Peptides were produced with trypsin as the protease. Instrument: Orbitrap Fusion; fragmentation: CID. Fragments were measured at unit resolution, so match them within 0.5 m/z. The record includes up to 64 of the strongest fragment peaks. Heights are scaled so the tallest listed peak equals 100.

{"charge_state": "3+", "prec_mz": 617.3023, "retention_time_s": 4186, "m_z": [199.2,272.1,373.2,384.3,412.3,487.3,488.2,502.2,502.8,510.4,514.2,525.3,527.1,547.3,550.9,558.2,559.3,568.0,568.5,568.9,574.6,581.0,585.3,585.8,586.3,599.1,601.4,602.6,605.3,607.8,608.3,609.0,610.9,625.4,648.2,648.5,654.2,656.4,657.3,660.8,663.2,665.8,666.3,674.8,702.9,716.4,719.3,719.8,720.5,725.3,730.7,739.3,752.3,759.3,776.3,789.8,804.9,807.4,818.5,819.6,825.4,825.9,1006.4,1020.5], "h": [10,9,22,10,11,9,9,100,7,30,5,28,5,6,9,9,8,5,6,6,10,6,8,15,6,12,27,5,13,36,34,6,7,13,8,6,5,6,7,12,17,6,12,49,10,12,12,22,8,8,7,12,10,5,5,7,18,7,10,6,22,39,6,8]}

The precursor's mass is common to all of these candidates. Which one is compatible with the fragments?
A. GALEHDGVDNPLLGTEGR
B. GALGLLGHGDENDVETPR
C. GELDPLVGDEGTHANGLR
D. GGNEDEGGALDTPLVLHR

Best fit: B
Matched b and y ions stand at 4 for A, 19 for B, 5 for C and 4 for D.

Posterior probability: 0.99
Fragment annotation: 502.2 y4+; 674.8 b14++; 525.3 b6+; 601.4 y5+; 719.8 y13++; 373.2 y3+; 804.9 y15++; 663.2 y12++; 625.4 b13++; 739.3 b15++; 719.3 b8+; 716.4 y6+; 412.3 b5+; 384.3 a5+; 272.1 y2+; 1020.5 b11+; 789.8 b16++; 665.8 b14-H2O++; 568.0 b12++